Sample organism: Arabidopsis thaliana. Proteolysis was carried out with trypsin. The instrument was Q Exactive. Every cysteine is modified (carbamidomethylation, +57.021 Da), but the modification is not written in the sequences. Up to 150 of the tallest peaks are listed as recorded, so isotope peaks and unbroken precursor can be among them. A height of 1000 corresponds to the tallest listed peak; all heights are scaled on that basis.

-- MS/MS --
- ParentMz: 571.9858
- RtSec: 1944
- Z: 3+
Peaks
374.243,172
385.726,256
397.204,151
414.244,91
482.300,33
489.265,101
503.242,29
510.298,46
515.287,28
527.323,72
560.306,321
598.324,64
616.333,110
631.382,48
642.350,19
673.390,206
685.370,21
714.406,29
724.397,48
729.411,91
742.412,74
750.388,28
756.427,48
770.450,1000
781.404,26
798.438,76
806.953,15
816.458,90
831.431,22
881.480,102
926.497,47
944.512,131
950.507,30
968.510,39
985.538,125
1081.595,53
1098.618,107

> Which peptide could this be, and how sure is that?
TTGDKILSQPLADIGGK, probability 99%

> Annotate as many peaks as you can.
374.243 → y4
385.726 → y8²⁺
489.265 → y5
503.242 → b5
510.298 → int. PLADI
560.306 → y6
598.324 → b6-H2O
616.333 → b6
673.390 → y7
729.411 → b7
756.427 → y15²⁺
770.450 → y8
798.438 → b8-H2O
806.953 → y16²⁺
816.458 → b8
881.480 → y9-NH3
926.497 → b9-H2O
944.512 → b9
968.510 → y10-NH3
985.538 → y10
1081.595 → y11-NH3
1098.618 → y11

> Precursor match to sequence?
Referenced to the computed m/z of 571.9842, the error is +2.7 ppm.